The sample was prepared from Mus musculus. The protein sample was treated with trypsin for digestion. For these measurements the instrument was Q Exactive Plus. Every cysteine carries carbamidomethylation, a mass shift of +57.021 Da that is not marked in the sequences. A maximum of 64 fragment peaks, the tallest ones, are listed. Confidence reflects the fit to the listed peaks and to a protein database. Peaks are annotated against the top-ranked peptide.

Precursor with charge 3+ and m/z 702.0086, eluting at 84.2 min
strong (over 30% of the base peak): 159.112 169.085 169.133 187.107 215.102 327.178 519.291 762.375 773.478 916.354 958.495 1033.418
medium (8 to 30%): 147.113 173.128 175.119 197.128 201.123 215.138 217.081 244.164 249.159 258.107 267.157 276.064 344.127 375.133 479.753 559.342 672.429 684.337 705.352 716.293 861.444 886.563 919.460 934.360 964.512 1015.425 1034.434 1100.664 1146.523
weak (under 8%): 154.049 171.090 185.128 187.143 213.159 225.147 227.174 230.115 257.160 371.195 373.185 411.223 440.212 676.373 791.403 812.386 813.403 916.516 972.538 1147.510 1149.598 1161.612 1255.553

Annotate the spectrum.
- 147.113: y(1) +K
- 519.291: y(4) +PFQ
- 705.352: y(6) +GE
- 762.375: y(7) +G
- 861.444: y(8) +V
- 958.495: y(9) +P
- 479.753: y(9)^2
- 716.293: b(6)
- 934.360: b(8) +MS
- 1033.418: b(9) +V
- 1146.523: b(10) +I
- 257.160: y(2)-H2O
- 916.354: b(8)-H2O
- 1015.425: b(9)-H2O
- 344.127: int PMD
- 373.185: int PFQ
- 440.212: int PVGGE

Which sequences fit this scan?
KDEPMDMSVIPVGGEPFQK
How sure: 99%

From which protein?
TP53-binding protein 1 (Tp53bp1, P70399), residues 390 to 408; the same sequence is also encoded elsewhere (other genes: 1).